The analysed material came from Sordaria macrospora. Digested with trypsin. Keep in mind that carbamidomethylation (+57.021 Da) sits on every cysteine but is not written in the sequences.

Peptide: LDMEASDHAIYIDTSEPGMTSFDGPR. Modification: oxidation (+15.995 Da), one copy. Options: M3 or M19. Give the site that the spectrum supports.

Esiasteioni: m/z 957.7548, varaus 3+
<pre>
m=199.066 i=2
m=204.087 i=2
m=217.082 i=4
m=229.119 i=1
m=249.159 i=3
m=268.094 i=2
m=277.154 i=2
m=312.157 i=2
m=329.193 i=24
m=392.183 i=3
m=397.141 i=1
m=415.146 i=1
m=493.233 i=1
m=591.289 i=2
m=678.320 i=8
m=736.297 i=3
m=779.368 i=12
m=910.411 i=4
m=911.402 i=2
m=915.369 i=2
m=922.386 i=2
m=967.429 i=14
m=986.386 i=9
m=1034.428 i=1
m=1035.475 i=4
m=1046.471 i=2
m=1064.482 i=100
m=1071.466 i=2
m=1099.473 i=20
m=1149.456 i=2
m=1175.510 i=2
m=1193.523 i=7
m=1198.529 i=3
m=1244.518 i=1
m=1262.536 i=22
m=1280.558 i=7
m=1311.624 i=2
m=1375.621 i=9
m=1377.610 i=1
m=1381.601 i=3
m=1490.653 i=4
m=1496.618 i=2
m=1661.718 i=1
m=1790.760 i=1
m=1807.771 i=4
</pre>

site: M3 | peptide: LDM[+15.9949]EASDHAIYIDTSEPGMTSFDGPR. The ion evidence from y10 at 1064.482, b10 at 1099.473 and b11 at 1262.536 matches a modified M3 and not a modification on M19.

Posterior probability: 0.99
Labelled peaks:
mz,ion
217.082,int(DT)
229.119,b2
249.159,int(IY-CO)
277.154,int(IY)
312.157,b3-CH4SO
329.193,y3
392.183,int(YID)
493.233,int(YIDT)
591.289,y5
678.320,y6
779.368,y7
910.411,y8
922.386,b9-CH4SO
967.429,y9
986.386,b9
1035.475,b10-CH4SO
1046.471,y10-H2O
1064.482,y10
1099.473,b10
1175.510,y11-H2O
1193.523,y11
1244.518,b11-H2O
1262.536,b11
1280.558,y12
1311.624,b12-CH4SO
1375.621,b12
1381.601,y13
1490.653,b13
1807.771,b16